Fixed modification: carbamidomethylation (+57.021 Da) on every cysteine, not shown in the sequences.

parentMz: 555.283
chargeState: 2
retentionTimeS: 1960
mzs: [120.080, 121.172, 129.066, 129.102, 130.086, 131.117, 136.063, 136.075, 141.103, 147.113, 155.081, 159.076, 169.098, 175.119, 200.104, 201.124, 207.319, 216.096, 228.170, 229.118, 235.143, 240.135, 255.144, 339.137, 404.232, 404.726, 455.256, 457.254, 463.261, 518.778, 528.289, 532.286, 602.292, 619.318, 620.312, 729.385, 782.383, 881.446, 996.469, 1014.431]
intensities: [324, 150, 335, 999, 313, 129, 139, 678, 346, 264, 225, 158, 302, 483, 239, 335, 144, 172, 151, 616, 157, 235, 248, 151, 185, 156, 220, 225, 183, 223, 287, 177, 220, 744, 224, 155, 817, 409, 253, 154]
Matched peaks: 175.119: y(1) +R, 404.232: y(3) +QT, 532.286: y(4) +Q, 619.318: y(5) +S, 782.383: y(6) +Y, 881.446: y(7) +V, 996.469: y(8) +D, 229.118: b(2) +LD, 602.292: y(5)-NH3, 201.124: a(2), 216.096: SQ internal, 136.075: imm Y
Best hit: LDVYSQQTR (prob. 99%)
Modifications: none; Monoisotopic mass: 1108.5513 Da; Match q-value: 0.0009; Measured neutral mass: 1108.551 Da

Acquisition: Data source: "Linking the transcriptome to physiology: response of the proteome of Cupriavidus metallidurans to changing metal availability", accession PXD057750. Source organism: Cupriavidus metallidurans CH34. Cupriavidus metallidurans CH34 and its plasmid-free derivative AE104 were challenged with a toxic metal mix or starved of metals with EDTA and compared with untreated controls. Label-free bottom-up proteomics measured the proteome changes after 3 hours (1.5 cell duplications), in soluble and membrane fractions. Sample details: medium: Tris-buffered mineral salt medium with sodium gluconate. Digestion: trypsin. The peptide ions were fragmented by HCD; the mass spectrometer was Orbitrap Exploris 480.